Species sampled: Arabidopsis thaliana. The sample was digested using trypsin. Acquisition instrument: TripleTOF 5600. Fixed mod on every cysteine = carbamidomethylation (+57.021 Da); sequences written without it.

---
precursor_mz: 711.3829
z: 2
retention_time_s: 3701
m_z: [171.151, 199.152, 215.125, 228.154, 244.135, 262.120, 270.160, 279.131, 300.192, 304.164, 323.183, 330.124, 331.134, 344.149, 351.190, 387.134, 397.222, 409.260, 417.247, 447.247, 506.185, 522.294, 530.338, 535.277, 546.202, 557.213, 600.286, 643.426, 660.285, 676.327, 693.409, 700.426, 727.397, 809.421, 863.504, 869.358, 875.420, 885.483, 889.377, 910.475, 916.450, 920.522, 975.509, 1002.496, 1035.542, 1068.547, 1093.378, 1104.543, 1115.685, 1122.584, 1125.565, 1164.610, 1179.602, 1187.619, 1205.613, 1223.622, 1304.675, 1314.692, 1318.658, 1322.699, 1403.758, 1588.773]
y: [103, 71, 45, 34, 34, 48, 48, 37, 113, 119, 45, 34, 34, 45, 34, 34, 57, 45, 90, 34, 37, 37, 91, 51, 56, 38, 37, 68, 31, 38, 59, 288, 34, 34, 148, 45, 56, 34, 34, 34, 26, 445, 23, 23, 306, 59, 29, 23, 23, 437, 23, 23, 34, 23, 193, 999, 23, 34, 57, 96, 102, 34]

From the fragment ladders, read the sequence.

The precursor ion (m/z 711.3829, charge 2+) has a neutral mass of 1420.751 Da.

For the y series, read from the C-terminus and start from water plus a proton (19.018):
y2 304.164: +285.146 = a gap that may be E + R, or V + W (this step gives no order)
y3 417.247: +113.083 = L/I
y4 530.338: +113.091 = L/I
y5 643.426: +113.088 = L/I
y7 863.504: +220.078 = a gap that may be G + Y (this step gives no order)
y8 920.522: +57.018 = G
y9 1035.542: +115.020 = D
y10 1122.584: +87.042 = S
y11 1223.622: +101.038 = T
y12 1322.699: +99.077 = V
Subtracting the last y ion from MH+: 99.06 = V

These singly charged ions give only part of the sequence: VVTSDG{220.078}LLL{285.146}. Each L may be isoleucine.

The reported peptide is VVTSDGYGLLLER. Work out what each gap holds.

The gap of 220.078 is YG, calculated 220.085.
The gap of 285.146 is ER, calculated 285.144.
The peptide's calculated mass is 1420.756 Da.

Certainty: 0.99
Ions assigned:
| m/z | ion |
|---|---|
| 171.15 | a_2+ |
| 300.19 | b_3+ |
| 304.16 | y_2+ |
| 417.25 | y_3+ |
| 530.34 | y_4+ |
| 643.43 | y_5+ |
| 700.43 | y_6+ |
| 863.50 | y_7+ |
| 920.52 | y_8+ |
| 1035.54 | y_9+ |
| 1122.58 | y_10+ |
| 1205.61 | y_11-H2O+ |
| 1223.62 | y_11+ |
| 1304.68 | y_12-H2O+ |
| 1322.70 | y_12+ |